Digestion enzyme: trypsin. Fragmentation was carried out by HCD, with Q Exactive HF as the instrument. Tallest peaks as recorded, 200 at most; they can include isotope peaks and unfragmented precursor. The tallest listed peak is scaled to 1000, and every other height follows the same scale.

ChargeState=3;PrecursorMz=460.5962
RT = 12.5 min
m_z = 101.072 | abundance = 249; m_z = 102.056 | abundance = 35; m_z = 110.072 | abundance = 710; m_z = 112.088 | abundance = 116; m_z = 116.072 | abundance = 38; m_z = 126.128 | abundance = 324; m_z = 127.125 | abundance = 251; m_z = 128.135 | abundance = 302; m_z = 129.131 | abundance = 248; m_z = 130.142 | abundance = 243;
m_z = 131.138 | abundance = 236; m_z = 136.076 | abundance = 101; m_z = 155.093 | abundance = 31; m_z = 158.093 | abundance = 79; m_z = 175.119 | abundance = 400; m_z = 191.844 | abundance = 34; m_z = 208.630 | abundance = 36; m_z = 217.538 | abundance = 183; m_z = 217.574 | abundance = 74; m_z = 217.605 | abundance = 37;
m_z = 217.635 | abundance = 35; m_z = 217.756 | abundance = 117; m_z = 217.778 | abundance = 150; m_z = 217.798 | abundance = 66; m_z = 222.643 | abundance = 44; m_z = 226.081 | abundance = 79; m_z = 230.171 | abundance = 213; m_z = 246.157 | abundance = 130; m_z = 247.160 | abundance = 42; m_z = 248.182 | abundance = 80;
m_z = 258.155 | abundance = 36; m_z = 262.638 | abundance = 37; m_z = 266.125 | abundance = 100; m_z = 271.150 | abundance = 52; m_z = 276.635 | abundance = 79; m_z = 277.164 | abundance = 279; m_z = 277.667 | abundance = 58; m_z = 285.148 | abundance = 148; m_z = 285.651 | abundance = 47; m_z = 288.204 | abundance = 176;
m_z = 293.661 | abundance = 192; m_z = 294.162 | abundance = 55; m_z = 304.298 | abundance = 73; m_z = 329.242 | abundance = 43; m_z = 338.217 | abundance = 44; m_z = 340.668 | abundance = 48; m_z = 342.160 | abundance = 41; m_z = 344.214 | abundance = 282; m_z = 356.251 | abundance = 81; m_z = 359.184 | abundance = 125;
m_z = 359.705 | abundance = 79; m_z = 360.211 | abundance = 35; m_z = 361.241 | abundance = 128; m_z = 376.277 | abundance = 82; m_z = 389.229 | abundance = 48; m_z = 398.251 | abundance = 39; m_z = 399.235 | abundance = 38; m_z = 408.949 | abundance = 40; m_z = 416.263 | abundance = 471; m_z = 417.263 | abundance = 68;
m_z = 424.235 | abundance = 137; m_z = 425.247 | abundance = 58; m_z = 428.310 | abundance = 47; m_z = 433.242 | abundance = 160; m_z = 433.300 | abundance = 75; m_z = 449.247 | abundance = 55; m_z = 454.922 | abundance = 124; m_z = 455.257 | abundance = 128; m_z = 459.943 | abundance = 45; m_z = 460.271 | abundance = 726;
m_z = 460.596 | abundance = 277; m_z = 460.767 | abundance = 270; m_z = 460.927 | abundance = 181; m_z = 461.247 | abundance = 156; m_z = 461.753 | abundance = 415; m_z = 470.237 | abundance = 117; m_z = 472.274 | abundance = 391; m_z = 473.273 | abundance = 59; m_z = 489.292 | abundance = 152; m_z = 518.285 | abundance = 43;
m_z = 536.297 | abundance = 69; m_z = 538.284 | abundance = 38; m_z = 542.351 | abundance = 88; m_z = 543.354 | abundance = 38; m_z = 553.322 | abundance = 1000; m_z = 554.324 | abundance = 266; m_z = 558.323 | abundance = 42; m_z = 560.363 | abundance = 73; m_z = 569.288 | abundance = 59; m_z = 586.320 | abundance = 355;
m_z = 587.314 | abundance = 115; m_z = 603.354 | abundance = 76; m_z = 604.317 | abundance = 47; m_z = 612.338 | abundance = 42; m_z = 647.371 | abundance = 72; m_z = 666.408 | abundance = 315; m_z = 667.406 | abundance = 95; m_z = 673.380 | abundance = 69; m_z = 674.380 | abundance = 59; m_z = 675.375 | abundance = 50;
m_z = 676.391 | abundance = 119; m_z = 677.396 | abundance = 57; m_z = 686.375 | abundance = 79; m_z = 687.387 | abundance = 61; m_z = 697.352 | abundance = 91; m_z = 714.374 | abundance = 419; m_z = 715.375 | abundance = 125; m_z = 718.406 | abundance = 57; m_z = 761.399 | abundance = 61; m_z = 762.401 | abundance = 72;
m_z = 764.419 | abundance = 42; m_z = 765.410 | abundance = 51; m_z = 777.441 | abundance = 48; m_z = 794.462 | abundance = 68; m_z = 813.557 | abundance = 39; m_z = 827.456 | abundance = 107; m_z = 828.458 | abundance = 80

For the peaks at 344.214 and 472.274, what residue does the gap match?
For a gap of 128.060, the match is glutamine (Q), with residue mass 128.059.

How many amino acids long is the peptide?
9 residues in total.

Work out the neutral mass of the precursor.
Take the m/z, subtract 1.00728, multiply what remains by 3, and you get 1378.767 Da.

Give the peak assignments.
101.072: imm Q, 110.072: imm H, 112.088: imm R-NH3, 126.128: reporter, 127.125: reporter, 128.135: reporter, 129.131: reporter, 130.142: reporter, 131.138: reporter, 158.093: y1-NH3, 175.119: y1, 230.171: intact tag, 266.125: int(HQ), 277.164: y4(2+), 277.667: y4(2+)+i, 288.204: y2, 344.214: b1, 398.251: y3-H2O, 399.235: y3-NH3, 416.263: y3, 417.263: y3+i, 454.922: precursor-NH3(3+), 455.257: precursor-NH3(3+)+i, 460.596: precursor(3+), 460.927: precursor(3+)+i, 472.274: b2, 473.273: b2+i, 536.297: y4-NH3, 538.284: b7-NH3(2+), 553.322: y4, 554.324: y4+i, 558.323: a3, 569.288: b3-NH3, 586.320: b3, 666.408: y5, 667.406: y5+i, 697.352: b4-NH3, 714.374: b4, 715.375: b4+i, 777.441: y6-NH3, 794.462: y6, 827.456: b5, 828.458: b5+i

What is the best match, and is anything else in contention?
{"[TMT6plex]-NQNQLHQLR": "confident"}

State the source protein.
SWI/SNF-related matrix-associated actin-dependent regulator of chromatin subfamily A member 4 (Smarca4, Q8K1P7), residues 173 to 181.

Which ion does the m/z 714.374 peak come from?
Peak at m/z 714.374, assigned b4: the first 4 residues (NQNQ), charge 1+.

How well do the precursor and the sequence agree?
Against the calculated m/z of 460.5950, the error is +2.6 ppm.

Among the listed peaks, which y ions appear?
y1, y2, y3, y4, y5 and y6.